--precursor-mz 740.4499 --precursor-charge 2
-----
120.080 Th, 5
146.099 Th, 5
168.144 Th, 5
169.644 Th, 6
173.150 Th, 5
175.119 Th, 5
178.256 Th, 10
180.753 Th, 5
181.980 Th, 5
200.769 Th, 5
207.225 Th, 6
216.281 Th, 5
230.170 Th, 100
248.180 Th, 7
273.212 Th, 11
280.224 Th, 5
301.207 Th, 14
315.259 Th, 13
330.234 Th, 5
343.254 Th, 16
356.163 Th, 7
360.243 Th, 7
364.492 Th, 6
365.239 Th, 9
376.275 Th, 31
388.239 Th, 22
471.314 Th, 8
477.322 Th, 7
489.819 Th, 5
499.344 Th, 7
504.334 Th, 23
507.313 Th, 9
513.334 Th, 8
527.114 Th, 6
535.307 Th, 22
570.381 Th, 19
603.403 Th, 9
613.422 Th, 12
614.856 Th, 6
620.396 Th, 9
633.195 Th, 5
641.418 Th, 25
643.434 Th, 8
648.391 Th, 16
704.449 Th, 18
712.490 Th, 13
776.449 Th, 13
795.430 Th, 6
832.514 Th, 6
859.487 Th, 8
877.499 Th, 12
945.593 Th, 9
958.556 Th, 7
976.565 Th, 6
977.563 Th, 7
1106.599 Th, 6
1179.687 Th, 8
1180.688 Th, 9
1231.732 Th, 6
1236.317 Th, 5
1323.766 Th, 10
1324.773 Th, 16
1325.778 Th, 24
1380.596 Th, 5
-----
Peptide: [+229.1629]-ASFLQTVQK[+229.1629] - very high
Modified residues: a TMT 6/10/11-plex tag on the N-terminus and a TMT 6/10/11-plex tag on K9; Chemical formula: C62[13C]8H116N14[15N]2O18; Monoisotopic mass: 1478.8863 Da; Intensity explained: 53%; Backbone bonds with an ion: 8 of 8; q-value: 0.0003; Taxon: Homo sapiens; Neutral mass: 1478.885 Da
Peak identities: 376.28 is y(1) +K[+229.1629], 504.33 is y(2) +Q, 603.40 is y(3) +V, 704.45 is y(4) +T, 832.51 is y(5) +Q, 945.59 is y(6) +L, 1179.69 is y(8) +SF, 301.21 is b(1) +[+229.1629]-A, 388.24 is b(2) +S, 535.31 is b(3) +F, 648.39 is b(4) +L, 776.45 is b(5) +Q, 877.50 is b(6) +T, 976.57 is b(7) +V, 859.49 is b(6)-H2O, 958.56 is b(7)-H2O, 273.21 is a(1), 360.24 is a(2), 507.31 is a(3), 620.40 is a(4), 120.08 is imm(F), 230.17 is whole tag, 977.56 is b(7) isotope, 1180.69 is y(8) isotope

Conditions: The study covers Homo sapiens and Bos taurus. Conditions of this sample: strain: MM.1S; material: cells. Protease used: trypsin. MS/MS on Orbitrap Fusion Lumos, fragmentation by HCD.